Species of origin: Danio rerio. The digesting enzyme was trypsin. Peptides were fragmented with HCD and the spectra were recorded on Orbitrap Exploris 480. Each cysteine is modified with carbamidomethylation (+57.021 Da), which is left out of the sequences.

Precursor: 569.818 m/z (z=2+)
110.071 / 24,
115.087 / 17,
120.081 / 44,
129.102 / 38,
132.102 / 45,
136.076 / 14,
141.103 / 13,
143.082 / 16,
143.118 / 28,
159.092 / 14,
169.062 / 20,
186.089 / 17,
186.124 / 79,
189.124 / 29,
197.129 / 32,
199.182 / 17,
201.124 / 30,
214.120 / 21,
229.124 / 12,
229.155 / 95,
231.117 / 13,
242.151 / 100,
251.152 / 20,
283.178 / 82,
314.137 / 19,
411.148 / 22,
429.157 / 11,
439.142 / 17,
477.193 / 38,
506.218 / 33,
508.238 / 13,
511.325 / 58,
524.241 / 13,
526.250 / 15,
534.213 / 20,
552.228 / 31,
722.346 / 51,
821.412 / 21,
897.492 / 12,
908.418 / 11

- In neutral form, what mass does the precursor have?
  1137.621 Da, from (m/z − 1.00728) × 2.

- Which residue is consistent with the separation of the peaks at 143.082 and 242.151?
  Between the peaks lies a gap of 99.069, matching valine (V), for which the residue mass is 99.068.

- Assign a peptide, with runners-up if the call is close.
  AAVAWEPGKPL
Conf.: confident
Other candidates: none found

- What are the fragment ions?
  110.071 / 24 unassigned,
115.087 / 17 a2,
120.081 / 44 unassigned,
129.102 / 38 unassigned,
132.102 / 45 y1,
136.076 / 14 unassigned,
141.103 / 13 unassigned,
143.082 / 16 b2,
143.118 / 28 unassigned,
159.092 / 14 immonium W,
169.062 / 20 unassigned,
186.089 / 17 unassigned,
186.124 / 79 unassigned,
189.124 / 29 unassigned,
197.129 / 32 unassigned,
199.182 / 17 unassigned,
201.124 / 30 unassigned,
214.120 / 21 unassigned,
229.124 / 12 unassigned,
229.155 / 95 y2,
231.117 / 13 unassigned,
242.151 / 100 b3,
251.152 / 20 unassigned,
283.178 / 82 internal PGK,
314.137 / 19 unassigned,
411.148 / 22 unassigned,
429.157 / 11 unassigned,
439.142 / 17 unassigned,
477.193 / 38 unassigned,
506.218 / 33 unassigned,
508.238 / 13 unassigned,
511.325 / 58 y5,
524.241 / 13 unassigned,
526.250 / 15 unassigned,
534.213 / 20 unassigned,
552.228 / 31 unassigned,
722.346 / 51 unassigned,
821.412 / 21 unassigned,
897.492 / 12 y8,
908.418 / 11 unassigned